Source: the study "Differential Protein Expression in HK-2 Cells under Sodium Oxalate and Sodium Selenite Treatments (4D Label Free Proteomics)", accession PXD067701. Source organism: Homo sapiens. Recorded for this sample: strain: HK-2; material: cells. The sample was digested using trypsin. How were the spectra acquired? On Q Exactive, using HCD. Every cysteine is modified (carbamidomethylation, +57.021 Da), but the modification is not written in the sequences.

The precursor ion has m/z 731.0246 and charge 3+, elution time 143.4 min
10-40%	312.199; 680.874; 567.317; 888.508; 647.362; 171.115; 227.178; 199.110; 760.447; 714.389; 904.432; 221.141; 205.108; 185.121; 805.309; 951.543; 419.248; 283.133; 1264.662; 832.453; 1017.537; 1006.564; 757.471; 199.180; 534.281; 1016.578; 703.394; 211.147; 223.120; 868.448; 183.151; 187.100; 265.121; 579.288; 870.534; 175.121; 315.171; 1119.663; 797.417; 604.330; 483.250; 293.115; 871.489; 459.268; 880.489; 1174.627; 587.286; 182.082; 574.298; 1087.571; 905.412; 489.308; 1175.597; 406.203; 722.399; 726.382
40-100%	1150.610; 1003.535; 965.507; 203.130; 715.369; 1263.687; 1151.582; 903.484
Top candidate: EYIIEGFENMPAAFMGMLK
Posterior probability: 90%
PTMs: none
Molecular formula: C100H151N21O28S3
Monoisotopic mass: 2190.0200 Da
Share of listed intensity explained: 11%
Protein's organism: Homo sapiens
Precursor neutral mass: 2190.052 Da
Peaks accounted for: [(265.121, "a2"), (293.115, "b2"), (406.203, "b3"), (483.250, "y9^2+"), (579.288, "y5"), (726.382, "y6"), (797.417, "y7"), (868.448, "y8"), (965.507, "y9")]